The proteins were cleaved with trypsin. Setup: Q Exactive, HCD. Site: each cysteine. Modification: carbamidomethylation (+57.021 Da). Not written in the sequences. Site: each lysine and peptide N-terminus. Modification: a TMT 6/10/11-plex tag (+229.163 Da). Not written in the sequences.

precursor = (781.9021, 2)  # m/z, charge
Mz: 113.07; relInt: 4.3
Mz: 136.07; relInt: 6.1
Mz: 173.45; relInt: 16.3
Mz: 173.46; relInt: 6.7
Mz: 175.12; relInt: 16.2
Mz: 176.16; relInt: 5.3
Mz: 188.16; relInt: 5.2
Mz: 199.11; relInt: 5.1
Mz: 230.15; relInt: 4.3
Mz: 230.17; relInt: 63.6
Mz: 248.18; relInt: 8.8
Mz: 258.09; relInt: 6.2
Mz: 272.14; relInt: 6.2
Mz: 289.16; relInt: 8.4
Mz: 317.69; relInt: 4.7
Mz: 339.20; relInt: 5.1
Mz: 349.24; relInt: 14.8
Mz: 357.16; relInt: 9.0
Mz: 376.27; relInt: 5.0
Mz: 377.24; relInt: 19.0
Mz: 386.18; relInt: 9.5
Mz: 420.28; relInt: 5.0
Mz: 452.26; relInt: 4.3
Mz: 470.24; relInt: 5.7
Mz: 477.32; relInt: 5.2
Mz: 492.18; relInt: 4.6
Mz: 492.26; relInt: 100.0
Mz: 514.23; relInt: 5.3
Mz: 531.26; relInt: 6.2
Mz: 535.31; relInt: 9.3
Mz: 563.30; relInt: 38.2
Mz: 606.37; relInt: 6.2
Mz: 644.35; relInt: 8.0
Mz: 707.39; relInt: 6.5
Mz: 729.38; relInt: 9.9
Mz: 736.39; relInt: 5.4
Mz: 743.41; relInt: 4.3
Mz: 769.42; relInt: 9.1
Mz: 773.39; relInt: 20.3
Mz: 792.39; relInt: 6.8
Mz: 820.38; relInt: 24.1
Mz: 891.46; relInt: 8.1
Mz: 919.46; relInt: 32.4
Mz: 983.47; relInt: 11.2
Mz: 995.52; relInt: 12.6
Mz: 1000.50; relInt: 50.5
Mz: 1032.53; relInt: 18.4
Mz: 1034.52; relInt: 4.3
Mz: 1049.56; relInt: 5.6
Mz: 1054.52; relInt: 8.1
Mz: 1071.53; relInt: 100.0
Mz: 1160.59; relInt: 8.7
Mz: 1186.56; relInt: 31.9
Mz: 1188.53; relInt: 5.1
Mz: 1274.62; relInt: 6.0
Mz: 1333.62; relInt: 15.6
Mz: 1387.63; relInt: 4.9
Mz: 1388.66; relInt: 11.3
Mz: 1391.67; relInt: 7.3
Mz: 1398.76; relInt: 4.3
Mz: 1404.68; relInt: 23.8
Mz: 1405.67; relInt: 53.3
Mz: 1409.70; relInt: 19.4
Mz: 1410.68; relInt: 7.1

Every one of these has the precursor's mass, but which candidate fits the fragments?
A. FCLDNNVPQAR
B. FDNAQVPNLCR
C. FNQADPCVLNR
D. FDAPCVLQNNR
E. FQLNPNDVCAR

The answer is D, FDAPCVLQNNR. Matching the b and y ions to the spectrum gives 4 for A, 6 for B, 6 for C, 15 for D and 4 for E.

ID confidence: 0.99
Annotated peaks: y1 = 175.12; intact tag = 230.17; internal-PC = 258.09; y2-NH3 = 272.14; y2 = 289.16; a1 = 349.24; internal-PCV = 357.16; b1 = 377.24; y3-NH3 = 386.18; internal-PCVL = 470.24; b2 = 492.26; y4-NH3 = 514.23; y4 = 531.26; a3 = 535.31; b3 = 563.30; y5 = 644.35; y6 = 743.41; precursor-NH3 2+ = 773.39; a5 = 792.39; b5 = 820.38; a6 = 891.46; b6 = 919.46; y8-NH3 = 983.47; y8 = 1000.50; b7 = 1032.53; y9-NH3 = 1054.52; y9 = 1071.53; b8 = 1160.59; y10 = 1186.56